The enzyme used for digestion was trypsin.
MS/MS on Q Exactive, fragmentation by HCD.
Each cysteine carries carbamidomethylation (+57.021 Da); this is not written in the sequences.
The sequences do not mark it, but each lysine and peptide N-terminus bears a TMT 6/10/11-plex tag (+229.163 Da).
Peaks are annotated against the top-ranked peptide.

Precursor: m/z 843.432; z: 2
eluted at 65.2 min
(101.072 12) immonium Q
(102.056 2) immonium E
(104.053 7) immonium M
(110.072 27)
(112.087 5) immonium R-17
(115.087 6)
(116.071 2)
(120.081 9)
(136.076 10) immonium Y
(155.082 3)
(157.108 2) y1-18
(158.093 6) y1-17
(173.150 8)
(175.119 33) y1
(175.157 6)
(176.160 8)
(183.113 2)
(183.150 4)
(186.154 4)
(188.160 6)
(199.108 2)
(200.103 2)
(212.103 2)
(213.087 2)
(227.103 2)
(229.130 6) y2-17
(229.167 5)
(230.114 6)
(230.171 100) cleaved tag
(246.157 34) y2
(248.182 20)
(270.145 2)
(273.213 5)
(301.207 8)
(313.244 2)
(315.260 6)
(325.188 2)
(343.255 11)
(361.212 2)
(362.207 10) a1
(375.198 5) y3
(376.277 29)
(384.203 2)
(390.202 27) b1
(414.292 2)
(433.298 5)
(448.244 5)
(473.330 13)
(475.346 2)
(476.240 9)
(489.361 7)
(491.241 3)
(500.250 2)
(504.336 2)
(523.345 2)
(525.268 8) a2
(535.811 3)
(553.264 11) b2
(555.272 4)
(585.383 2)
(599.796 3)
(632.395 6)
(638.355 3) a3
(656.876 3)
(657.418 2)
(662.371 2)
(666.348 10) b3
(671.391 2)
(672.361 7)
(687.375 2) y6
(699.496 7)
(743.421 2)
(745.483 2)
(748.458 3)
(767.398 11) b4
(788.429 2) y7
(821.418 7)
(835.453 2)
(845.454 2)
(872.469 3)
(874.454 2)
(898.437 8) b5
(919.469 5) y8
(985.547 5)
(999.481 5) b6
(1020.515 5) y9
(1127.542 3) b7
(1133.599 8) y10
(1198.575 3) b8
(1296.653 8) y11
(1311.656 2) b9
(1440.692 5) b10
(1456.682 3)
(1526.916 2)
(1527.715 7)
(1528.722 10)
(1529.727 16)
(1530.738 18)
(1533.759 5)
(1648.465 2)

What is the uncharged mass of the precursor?
1684.849 Da, from (m/z − 1.00728) × 2.

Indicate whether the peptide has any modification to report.
Modifications to report: none.

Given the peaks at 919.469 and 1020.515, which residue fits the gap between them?
They sit 101.046 apart, and that matches threonine (T) (residue mass 101.048).

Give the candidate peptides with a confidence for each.
1) CYLTMTQALEAR, 99%